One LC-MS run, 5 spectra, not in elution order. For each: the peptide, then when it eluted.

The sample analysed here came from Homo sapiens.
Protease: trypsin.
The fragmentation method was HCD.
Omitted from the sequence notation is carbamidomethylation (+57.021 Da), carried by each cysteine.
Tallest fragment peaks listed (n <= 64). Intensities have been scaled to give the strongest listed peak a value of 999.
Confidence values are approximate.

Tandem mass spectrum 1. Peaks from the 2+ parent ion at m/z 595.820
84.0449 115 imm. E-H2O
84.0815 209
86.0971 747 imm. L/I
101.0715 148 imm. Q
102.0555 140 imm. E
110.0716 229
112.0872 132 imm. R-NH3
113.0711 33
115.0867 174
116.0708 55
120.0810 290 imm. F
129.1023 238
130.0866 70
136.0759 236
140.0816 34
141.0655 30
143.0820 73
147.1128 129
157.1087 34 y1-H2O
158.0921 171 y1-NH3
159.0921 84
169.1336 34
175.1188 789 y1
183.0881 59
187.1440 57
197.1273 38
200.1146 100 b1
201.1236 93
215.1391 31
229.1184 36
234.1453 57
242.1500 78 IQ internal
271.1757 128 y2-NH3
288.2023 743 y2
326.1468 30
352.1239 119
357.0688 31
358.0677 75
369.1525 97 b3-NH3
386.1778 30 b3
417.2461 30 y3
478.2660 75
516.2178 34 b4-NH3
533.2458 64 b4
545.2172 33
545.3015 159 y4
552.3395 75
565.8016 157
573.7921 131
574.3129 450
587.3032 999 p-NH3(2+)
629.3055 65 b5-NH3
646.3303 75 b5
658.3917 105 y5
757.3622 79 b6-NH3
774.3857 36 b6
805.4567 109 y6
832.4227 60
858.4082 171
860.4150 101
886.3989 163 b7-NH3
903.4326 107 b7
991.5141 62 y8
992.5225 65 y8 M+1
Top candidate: (+43.01)-RGEFIQEIR (prob. 99%)
Recorded at 26.7 min

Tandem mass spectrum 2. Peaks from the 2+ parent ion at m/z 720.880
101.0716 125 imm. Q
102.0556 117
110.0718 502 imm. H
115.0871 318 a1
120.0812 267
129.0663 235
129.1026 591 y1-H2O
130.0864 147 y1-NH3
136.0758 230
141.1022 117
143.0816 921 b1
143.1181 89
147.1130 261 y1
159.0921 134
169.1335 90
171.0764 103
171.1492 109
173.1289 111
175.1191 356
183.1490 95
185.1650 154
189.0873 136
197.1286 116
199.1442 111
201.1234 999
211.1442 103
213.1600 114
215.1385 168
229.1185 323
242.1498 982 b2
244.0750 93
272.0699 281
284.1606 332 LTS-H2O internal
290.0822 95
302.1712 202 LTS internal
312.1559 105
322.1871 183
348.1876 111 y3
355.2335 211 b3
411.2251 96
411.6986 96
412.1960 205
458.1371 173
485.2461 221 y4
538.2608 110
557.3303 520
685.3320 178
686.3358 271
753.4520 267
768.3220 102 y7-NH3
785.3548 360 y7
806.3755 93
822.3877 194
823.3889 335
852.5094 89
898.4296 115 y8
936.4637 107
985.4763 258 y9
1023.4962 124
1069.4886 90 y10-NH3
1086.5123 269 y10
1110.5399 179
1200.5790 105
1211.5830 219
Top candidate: (+43.01)-VVLTSLGQDHNSK (prob. 90%)
Recorded at 32.1 min

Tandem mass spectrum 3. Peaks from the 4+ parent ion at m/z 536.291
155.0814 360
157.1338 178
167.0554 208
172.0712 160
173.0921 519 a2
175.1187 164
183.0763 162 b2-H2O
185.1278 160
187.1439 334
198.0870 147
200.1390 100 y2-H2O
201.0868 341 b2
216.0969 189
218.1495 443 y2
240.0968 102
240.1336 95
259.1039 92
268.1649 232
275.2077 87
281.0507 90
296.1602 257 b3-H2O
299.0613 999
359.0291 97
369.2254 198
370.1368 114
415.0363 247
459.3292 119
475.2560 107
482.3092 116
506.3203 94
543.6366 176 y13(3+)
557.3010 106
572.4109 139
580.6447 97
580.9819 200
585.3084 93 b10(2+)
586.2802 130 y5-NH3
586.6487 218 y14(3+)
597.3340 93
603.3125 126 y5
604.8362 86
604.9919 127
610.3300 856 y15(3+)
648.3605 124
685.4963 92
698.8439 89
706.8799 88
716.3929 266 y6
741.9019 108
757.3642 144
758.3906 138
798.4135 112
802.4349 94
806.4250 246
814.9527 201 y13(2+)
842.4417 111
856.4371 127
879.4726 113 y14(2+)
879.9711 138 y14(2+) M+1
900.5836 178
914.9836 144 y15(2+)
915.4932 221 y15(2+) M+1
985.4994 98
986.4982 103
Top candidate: EAIAELEREKEKLQQEAK (prob. 99%)
Recorded at 22.7 min

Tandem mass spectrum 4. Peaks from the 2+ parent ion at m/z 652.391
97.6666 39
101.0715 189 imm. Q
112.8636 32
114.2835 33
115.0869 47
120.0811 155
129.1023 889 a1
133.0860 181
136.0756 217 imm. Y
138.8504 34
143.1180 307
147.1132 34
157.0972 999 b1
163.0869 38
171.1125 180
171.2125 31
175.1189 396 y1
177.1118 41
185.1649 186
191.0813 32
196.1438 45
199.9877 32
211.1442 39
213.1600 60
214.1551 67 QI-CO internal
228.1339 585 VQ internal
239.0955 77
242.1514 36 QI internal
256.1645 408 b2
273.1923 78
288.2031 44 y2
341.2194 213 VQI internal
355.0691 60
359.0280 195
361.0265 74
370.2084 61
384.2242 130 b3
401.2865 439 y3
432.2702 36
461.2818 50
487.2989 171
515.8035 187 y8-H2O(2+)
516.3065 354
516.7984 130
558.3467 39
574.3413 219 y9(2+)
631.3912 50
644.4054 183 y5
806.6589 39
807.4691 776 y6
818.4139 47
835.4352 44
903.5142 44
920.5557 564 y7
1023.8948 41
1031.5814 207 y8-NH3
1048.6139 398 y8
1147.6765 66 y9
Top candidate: (+43.01)-IVQIYKDLLR (prob. 99%)
Recorded at 67.9 min

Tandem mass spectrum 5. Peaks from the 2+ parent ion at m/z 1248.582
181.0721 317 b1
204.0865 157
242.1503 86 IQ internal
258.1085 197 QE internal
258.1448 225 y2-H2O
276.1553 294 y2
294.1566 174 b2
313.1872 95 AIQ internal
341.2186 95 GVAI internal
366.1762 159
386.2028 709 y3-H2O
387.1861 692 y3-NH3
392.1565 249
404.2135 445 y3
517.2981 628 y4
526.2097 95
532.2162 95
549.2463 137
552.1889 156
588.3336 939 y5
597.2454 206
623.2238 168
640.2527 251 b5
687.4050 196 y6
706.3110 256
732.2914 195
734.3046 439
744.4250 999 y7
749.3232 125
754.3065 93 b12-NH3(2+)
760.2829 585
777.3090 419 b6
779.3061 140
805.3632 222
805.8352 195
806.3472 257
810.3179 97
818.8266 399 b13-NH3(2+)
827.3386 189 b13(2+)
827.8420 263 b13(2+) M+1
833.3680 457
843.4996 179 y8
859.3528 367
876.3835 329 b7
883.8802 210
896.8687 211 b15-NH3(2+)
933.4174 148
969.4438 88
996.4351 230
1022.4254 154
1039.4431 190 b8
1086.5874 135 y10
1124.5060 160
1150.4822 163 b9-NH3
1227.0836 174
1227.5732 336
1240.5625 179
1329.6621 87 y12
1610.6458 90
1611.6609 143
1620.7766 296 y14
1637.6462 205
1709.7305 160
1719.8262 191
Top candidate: (+43.01)-HIDCAHVYQNENEVGVAIQEK (prob. 99%)
Recorded at 24.7 min